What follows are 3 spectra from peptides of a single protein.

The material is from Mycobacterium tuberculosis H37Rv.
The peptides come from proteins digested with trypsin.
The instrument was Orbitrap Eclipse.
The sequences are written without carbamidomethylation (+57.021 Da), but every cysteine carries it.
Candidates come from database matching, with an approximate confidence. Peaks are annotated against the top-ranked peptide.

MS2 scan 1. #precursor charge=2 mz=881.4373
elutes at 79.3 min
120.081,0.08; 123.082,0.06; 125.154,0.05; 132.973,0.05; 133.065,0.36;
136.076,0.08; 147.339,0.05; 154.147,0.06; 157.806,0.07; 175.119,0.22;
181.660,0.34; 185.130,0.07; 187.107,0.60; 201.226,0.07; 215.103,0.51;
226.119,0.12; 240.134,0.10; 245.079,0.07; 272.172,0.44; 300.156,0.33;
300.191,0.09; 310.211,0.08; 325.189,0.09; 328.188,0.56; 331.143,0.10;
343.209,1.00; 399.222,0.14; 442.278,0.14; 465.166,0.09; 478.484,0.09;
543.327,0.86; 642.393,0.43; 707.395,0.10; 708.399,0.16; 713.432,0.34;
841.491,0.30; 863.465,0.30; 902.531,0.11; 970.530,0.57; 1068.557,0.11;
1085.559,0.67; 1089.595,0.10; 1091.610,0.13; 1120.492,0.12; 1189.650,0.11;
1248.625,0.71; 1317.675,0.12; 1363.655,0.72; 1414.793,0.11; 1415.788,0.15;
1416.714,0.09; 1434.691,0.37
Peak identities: 175.12 = y1+, 272.17 = y2+, 343.21 = y3+, 442.28 = y4+, 543.33 = y5+, 642.39 = y6+, 713.43 = y7+, 841.49 = y8+, 970.53 = y9+, 1085.56 = y10+, 1248.63 = y11+, 1363.66 = y12+, 1434.69 = y13+, 215.10 = b2+, 328.19 = b3+, 399.22 = b4+, 1120.49 = b10+, 187.11 = a2+, 300.19 = a3+, 185.13 = LA internal, 245.08 = DE internal, 300.16 = LAD internal, 465.17 = ADYD internal, 136.08 = imm(Y)
What it could be:
* DVLADYDEQAVTVAPR: 99%

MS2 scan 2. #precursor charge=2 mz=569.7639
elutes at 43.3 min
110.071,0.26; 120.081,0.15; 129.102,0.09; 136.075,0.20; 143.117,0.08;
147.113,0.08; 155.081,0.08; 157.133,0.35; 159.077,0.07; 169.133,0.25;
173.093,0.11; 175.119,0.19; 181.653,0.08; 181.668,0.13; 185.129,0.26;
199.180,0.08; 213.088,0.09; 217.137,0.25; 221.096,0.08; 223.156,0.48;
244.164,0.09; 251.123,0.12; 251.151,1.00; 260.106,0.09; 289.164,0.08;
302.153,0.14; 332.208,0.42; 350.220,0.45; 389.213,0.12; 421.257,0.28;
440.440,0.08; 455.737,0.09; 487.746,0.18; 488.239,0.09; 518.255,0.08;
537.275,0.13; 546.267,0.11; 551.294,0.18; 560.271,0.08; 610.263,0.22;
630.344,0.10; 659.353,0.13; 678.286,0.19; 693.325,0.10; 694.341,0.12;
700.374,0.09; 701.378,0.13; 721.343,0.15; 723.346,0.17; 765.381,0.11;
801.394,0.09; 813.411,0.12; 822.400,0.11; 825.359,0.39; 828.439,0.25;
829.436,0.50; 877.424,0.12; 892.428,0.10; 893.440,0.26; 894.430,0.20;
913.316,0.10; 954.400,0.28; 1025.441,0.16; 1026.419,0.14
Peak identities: 147.11 = y1+, 389.21 = y4+, 518.26 = y5+, 678.29 = y6+, 825.36 = y7+, 954.40 = y8+, 1025.44 = y9+, 185.13 = b2+, 129.10 = y1-H2O+, 251.12 = y5-NH3++, 157.13 = a2+, 120.08 = imm(F)
What it could be:
* LAEFCENGAK: 99%

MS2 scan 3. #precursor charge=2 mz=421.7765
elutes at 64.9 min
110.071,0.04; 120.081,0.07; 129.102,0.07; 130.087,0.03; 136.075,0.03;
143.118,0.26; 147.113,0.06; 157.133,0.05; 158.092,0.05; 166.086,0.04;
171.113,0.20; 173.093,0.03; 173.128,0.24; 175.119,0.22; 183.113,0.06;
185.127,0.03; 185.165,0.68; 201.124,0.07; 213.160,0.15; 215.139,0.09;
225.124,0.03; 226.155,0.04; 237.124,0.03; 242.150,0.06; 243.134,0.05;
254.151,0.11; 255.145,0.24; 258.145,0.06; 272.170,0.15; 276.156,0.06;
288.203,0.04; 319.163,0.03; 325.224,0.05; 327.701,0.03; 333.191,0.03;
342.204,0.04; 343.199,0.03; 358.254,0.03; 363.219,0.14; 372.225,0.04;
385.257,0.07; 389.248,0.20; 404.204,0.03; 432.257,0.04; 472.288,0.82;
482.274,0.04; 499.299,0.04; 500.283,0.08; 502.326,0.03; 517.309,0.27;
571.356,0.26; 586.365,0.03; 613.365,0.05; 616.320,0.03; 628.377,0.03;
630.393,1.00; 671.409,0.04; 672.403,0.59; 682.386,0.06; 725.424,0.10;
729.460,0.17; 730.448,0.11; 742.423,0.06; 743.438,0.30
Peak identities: 175.12 = y1+, 288.20 = y2+, 389.25 = y3+, 517.31 = y4+, 630.39 = y5+, 729.46 = y6+, 213.16 = b2+, 158.09 = y1-NH3+, 372.23 = y3-NH3+, 499.30 = y4-H2O+, 500.28 = y4-NH3+, 613.37 = y5-NH3+, 185.17 = a2+, 343.20 = LQT internal
What it could be:
* LVLQTLR: 99%
Probably co-isolated: VATVSLPR (2+), giving 171.11 = b2+, 272.17 = y2+, 385.26 = y3+, 472.29 = y4+, 571.36 = y5+, 672.40 = y6+, 743.44 = y7+

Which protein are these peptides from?
Uncharacterized oxidoreductase Rv2900c (Rv2900c, P9WJP9).

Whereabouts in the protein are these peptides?
DVLADYDEQAVTVAPR (16-31), LAEFCENGAK (86-95), LVLQTLR (660-666).

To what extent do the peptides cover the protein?
Of 779 residues, they cover 33 (4%).